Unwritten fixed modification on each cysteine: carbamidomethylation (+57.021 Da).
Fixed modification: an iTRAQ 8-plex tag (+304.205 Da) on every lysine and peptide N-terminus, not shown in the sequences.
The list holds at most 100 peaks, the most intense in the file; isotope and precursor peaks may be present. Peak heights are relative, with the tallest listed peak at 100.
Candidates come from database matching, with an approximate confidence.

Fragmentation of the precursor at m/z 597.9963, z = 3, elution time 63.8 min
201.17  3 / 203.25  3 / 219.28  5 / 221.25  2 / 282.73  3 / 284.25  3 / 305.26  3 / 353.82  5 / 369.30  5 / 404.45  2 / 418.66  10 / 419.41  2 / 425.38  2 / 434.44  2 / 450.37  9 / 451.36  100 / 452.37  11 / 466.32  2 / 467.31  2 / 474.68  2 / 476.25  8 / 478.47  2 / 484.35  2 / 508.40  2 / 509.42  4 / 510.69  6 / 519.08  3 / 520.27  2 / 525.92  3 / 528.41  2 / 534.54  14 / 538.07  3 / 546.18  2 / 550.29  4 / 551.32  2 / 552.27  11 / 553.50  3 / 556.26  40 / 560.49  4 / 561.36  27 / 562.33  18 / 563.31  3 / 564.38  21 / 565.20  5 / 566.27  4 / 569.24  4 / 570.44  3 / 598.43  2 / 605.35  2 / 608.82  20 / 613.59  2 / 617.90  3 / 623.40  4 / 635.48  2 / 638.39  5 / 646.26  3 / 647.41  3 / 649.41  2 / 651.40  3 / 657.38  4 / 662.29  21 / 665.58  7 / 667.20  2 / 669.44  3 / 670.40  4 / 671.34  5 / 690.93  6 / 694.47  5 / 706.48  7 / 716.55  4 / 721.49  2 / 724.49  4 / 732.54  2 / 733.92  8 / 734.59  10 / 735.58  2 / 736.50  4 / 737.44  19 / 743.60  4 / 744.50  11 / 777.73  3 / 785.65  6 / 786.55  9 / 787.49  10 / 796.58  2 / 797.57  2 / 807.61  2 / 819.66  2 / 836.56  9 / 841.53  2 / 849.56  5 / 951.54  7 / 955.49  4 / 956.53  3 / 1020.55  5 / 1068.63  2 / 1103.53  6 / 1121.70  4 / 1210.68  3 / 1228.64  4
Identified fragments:
451.36,y1
452.37,y1 13C
476.25,y6²⁺
649.41,y3-H2O
662.29,b9-H2O²⁺
694.47,b3
706.48,y4-H2O
724.49,y4
841.53,b4
951.54,y6
955.49,b5
1068.63,b6
Candidates:
* LM[Oxidation]EFNLGTDK: very strong
Mods: oxidation on M2
Mass error: -1.5 ppm
Cleavages seen: 5 of 9
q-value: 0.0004
Order not fixed by the main ion series: L1-E3, G7-D9

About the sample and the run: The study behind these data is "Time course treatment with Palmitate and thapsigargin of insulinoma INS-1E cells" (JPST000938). The sample material stems from Rattus rattus. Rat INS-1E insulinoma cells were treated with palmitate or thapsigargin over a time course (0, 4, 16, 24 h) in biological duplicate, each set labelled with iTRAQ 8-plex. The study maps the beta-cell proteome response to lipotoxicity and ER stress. Sample conditions: material: INS-1E insulinoma cells; strain: INS-1E. Proteolytic enzyme: trypsin. MS/MS on LTQ Orbitrap Velos, fragmentation by CID. Fragment tolerance: 0.5 m/z.